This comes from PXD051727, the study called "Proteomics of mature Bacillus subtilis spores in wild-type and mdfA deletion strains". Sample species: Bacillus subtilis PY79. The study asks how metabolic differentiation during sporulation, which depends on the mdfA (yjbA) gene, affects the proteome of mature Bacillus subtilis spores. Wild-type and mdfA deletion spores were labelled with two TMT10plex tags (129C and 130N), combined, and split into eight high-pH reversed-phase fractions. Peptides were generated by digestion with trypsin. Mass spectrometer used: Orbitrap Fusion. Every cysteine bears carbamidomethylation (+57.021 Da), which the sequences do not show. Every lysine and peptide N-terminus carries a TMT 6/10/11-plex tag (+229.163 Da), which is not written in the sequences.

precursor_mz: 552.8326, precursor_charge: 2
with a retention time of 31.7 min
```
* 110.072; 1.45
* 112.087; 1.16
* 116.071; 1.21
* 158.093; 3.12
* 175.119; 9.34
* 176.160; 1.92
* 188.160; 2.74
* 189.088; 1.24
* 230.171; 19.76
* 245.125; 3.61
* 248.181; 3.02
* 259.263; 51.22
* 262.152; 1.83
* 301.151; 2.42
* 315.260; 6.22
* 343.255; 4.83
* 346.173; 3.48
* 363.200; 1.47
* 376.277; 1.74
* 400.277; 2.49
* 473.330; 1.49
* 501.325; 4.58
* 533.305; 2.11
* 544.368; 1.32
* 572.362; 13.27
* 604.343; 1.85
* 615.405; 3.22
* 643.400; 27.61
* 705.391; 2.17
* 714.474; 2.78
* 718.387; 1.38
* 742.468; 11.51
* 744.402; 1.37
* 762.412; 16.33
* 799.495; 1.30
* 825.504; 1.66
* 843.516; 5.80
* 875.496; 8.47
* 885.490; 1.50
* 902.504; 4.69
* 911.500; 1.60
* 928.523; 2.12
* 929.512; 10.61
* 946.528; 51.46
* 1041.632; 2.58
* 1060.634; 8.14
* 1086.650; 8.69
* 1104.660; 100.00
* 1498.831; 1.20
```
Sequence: LGTAAVTSR, 0.99
Modifications: only the fixed ones
Molecular formula: C44[13C]4H86N13[15N]O15
Monoisotopic mass: 1103.6502 Da
Precursor mass error: +0.4 ppm
Share of listed intensity explained: 60%
Bond coverage: 8 of 8
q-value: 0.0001
From protein: Serine hydroxymethyltransferase (glyA, P39148)
Protein positions: 358-366
Species: Bacillus subtilis
Neutral mass: 1103.651 Da
Stretches of unproven order: none
Assignments:
```
* 110.072; 1.45 none
* 112.087; 1.16 imm. R-NH3
* 116.071; 1.21 none
* 158.093; 3.12 y1-NH3
* 175.119; 9.34 y1
* 176.160; 1.92 none
* 188.160; 2.74 none
* 189.088; 1.24 none
* 230.171; 19.76 intact tag
* 245.125; 3.61 y2-NH3
* 248.181; 3.02 none
* 259.263; 51.22 none
* 262.152; 1.83 y2
* 301.151; 2.42 int(GTAA)
* 315.260; 6.22 a1
* 343.255; 4.83 b1
* 346.173; 3.48 y3-NH3
* 363.200; 1.47 y3
* 376.277; 1.74 none
* 400.277; 2.49 b2
* 473.330; 1.49 a3
* 501.325; 4.58 b3
* 533.305; 2.11 y5
* 544.368; 1.32 a4
* 572.362; 13.27 b4
* 604.343; 1.85 y6
* 615.405; 3.22 a5
* 643.400; 27.61 b5
* 705.391; 2.17 y7
* 714.474; 2.78 a6
* 718.387; 1.38 none
* 742.468; 11.51 b6
* 744.402; 1.37 y8-H2O
* 762.412; 16.33 y8
* 799.495; 1.30 none
* 825.504; 1.66 b7-H2O
* 843.516; 5.80 b7
* 875.496; 8.47 none
* 885.490; 1.50 none
* 902.504; 4.69 none
* 911.500; 1.60 none
* 928.523; 2.12 none
* 929.512; 10.61 none
* 946.528; 51.46 none
* 1041.632; 2.58 none
* 1060.634; 8.14 none
* 1086.650; 8.69 none
* 1104.660; 100.00 parent
* 1498.831; 1.20 none
```